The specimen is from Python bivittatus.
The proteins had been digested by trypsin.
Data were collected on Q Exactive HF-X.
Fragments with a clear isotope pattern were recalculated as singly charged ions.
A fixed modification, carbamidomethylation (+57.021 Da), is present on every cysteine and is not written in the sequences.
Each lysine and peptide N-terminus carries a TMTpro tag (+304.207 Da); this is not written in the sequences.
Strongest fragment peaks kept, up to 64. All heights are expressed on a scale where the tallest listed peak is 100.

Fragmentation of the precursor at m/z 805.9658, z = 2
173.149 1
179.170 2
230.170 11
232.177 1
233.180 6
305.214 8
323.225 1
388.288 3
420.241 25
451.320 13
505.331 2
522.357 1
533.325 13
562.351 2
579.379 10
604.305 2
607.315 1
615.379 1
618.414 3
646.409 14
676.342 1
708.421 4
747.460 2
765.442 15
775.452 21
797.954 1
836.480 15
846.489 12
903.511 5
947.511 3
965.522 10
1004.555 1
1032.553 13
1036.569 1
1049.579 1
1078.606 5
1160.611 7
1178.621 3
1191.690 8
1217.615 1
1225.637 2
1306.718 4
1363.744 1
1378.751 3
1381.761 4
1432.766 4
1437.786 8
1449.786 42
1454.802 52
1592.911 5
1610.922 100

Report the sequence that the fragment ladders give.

A neutral mass of 1609.917 Da follows from the precursor at m/z 805.9658 with charge 2+.

y ladder, read from the C-terminal end, beginning with water plus a proton (19.018):
y1 451.320: +432.302 = K(+304.21)
y2 579.379: +128.059 = Q
y3 708.421: +129.042 = E
y4 765.442: +57.021 = G
y5 836.480: +71.038 = A
y6 965.522: +129.042 = E
y7 1078.606: +113.084 = L/I
y8 1191.690: +113.084 = L/I
Last y ion to MH+: 419.23 = D with the terminal +304.21

Take a proton (1.007) as the start and read the b series from the N-terminus:
b1 420.241: +419.234 = D with the terminal +304.21
b2 533.325: +113.084 = L/I
b3 646.409: +113.084 = L/I
b4 775.452: +129.043 = E
b5 846.489: +71.037 = A
b6 903.511: +57.022 = G
b7 1032.553: +129.042 = E
b8 1160.611: +128.058 = Q
Step from the final b ion to the whole peptide (MH+ - H2O): 432.30 = K(+304.21)

The peptide that matches is DLLEAGEQK, with a calculated mass of 1609.917 Da. Telling L from I takes more than these masses.

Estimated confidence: very high
Fragment matches: 305.21: cleaved tag, 420.24: b1+, 451.32: y1+, 505.33: a2+, 533.33: b2+, 562.35: y2-NH3+, 579.38: y2+, 618.41: a3+, 646.41: b3+, 708.42: y3+, 747.46: a4+, 765.44: y4+, 775.45: b4+, 836.48: y5+, 846.49: b5+, 903.51: b6+, 947.51: y6-H2O+, 965.52: y6+, 1004.56: a7+, 1032.55: b7+, 1078.61: y7+, 1160.61: b8+, 1191.69: y8+, 1610.92: precursor+